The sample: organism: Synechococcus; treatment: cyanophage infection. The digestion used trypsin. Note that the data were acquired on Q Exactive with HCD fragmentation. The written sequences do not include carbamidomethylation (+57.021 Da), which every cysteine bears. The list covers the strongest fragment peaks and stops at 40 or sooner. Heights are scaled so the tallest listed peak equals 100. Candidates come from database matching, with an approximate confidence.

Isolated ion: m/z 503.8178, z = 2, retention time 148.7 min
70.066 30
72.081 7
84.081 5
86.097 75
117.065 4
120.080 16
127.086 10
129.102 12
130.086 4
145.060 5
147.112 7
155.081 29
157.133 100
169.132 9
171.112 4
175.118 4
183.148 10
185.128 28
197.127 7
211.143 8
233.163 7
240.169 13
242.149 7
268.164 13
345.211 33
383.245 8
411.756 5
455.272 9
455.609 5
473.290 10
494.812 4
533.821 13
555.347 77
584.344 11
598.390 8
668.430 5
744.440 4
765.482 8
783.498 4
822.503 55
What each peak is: y1 = 147.112; y3 = 345.211; y5 = 555.347; y6 = 668.430; y7 = 765.482; y7^2+ = 383.245; y8 = 822.503; y8^2+ = 411.756; b2 = 185.128; b3 = 242.149; y1-H2O = 129.102; y1-NH3 = 130.086; a2 = 157.133; prec-H2O^2+ = 494.812; int. GP-CO = 127.086; int. GP = 155.081; int. IG = 171.112; int. PI-CO = 183.148; int. PI = 211.143; int. IGP = 268.164; P immonium = 70.066; K-NH3 immonium = 84.081; L/I immonium = 86.097
Likeliest peptide: AIGPIPLPTK, high, 99%
Molecular formula: C48H83N11O12
Calculated mass: 1005.6223 Da
Precursor error: -1.2 ppm
Backbone bonds with an ion: 6 of 9
Order taken from the database: A1-I2, P6-L7, P8-T9